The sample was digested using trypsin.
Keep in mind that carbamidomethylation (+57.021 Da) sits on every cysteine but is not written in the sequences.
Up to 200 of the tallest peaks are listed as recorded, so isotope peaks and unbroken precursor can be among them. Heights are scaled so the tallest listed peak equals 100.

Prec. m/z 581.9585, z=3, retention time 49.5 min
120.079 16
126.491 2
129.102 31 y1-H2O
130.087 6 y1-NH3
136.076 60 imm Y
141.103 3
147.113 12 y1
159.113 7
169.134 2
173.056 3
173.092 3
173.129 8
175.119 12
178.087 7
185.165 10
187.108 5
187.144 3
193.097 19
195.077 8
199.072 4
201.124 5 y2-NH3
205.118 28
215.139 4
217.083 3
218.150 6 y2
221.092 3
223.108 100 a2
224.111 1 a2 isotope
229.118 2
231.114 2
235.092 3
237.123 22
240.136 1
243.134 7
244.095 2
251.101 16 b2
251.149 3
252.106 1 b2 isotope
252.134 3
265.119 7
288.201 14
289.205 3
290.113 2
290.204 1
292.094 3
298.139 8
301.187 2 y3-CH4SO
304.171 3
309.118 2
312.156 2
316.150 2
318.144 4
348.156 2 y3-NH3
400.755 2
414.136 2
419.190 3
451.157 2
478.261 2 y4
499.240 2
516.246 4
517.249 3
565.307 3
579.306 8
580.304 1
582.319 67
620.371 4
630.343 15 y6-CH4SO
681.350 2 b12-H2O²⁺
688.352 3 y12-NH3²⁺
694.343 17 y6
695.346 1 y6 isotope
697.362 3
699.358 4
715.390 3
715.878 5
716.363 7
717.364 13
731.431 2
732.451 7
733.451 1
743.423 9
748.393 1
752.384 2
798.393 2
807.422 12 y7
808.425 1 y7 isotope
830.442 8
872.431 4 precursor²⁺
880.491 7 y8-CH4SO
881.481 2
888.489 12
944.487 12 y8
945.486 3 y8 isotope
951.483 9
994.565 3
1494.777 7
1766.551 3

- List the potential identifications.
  {"SYTYTALHLSELM[Oxidation]AK": 0.99}

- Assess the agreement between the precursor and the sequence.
  Compared with the calculated m/z (581.9589), the error amounts to -0.7 ppm.